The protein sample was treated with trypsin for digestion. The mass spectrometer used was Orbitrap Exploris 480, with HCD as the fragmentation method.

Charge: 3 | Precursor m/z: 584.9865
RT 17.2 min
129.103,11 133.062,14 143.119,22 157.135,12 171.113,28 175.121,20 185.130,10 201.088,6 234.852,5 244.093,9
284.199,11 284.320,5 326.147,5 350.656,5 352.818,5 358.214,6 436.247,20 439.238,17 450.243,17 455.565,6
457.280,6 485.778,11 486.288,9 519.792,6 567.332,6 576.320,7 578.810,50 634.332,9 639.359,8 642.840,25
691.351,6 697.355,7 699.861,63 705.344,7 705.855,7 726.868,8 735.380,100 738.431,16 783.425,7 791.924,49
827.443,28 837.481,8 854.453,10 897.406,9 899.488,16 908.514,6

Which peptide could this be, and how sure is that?
VAIANQGEVPQSIRDR (0.99)

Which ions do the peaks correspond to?
175.121 y(1) +R | 436.247 y(7)++ | 485.778 y(8)++ +V | 578.810 y(10)++ +GE | 642.840 y(11)++ +Q | 699.861 y(12)++ +N | 735.380 y(13)++ +A | 791.924 y(14)++ +I | 827.443 y(15)++ +A | 171.113 b(2) +VA | 284.199 b(3) +I | 854.453 y(7)-NH3 | 634.332 y(11)-NH3++ | 691.351 y(12)-NH3++ | 726.868 y(13)-NH3++ | 143.119 a(2) | 157.135 int. AI-CO | 185.130 int. AI

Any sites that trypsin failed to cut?
1 altogether: after R14.